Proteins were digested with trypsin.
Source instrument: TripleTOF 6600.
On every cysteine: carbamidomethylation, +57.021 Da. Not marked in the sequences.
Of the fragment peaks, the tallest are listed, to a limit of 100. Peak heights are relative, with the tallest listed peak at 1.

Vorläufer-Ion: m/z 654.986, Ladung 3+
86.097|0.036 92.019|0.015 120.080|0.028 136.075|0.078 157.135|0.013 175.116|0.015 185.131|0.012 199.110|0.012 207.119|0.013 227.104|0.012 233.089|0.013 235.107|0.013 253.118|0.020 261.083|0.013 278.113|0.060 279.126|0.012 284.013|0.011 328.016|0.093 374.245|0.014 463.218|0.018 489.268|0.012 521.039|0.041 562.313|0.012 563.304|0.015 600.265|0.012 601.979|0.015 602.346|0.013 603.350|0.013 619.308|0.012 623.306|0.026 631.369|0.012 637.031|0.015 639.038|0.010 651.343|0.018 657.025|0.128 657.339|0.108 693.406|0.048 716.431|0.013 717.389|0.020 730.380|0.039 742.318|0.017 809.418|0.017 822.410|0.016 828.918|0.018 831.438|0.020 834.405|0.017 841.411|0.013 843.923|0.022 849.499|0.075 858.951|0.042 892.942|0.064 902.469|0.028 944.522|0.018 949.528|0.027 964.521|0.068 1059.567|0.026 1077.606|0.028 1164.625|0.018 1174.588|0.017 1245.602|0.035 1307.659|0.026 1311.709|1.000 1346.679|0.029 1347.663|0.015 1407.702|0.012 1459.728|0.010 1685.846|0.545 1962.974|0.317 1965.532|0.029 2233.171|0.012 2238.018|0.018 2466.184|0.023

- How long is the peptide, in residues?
  Residue count: 17.

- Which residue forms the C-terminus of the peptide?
  Arginine [R].

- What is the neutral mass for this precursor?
  The value is 1961.936 Da, the product of (m/z − 1.00728) and 3.

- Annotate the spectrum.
  * 86.097 = imm L/I
* 136.075 = imm Y
* 175.116 = y1+
* 261.083 = b2-NH3+
* 278.113 = b2+
* 374.245 = y3+
* 600.265 = b5-NH3+
* 623.306 = y11++
* 717.389 = y6+
* 730.380 = y13++
* 831.438 = y7+
* 834.405 = y15-H2O++
* 944.522 = y8+
* 1174.588 = y10+
* 1245.602 = y11+
* 1346.679 = y12+
* 1459.728 = y13+
* 1685.846 = y15+

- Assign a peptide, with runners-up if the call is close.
    YNPELTADDLNDIDKAR | confident

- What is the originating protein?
  Lysine--tRNA ligase (lysS, Q3KHF3), residues 330 to 346.

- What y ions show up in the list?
  y1, y3, y6, y7, y8, y10, y11, y12, y13 and y15.